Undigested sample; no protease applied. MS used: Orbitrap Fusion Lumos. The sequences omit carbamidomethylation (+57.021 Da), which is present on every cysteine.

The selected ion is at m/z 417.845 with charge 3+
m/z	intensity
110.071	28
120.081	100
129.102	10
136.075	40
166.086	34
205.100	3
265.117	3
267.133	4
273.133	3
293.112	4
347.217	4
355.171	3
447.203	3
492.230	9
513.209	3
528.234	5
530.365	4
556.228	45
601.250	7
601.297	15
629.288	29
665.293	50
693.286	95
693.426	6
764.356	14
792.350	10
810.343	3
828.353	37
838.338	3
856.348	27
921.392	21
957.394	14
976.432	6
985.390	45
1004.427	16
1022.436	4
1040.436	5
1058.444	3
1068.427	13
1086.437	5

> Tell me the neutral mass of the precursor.
Take the m/z, subtract 1.00728, multiply what remains by 3, and you get 1250.513 Da.

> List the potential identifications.
- M[Oxidation]DRHHYETF, 98%

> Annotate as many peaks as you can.
Imm-H 110.071, Imm-F 120.081, Imm-Y 136.075, y(1) 166.086, int(YE-28) 265.117, y(2) 267.133, int(YE) 293.112, b(3)-64 355.171, b(4)-64 492.230, a(4) 528.234, b(4) 556.228, b(5)-64 629.288, a(5) 665.293, b(5) 693.286, b(6)-64 792.350, a(6) 828.353, b(6)-18 838.338, b(6) 856.348, b(7)-64 921.392, a(7) 957.394, b(7) 985.390, b(8)-64 1022.436, a(8) 1058.444, b(8)-18 1068.427, b(8) 1086.437

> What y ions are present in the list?
y1 and y2.

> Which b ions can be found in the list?
b4, b5, b6, b7 and b8.

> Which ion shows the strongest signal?
You are looking at Imm-F at m/z 120.081, which corresponds to the immonium ion of phenylalanine.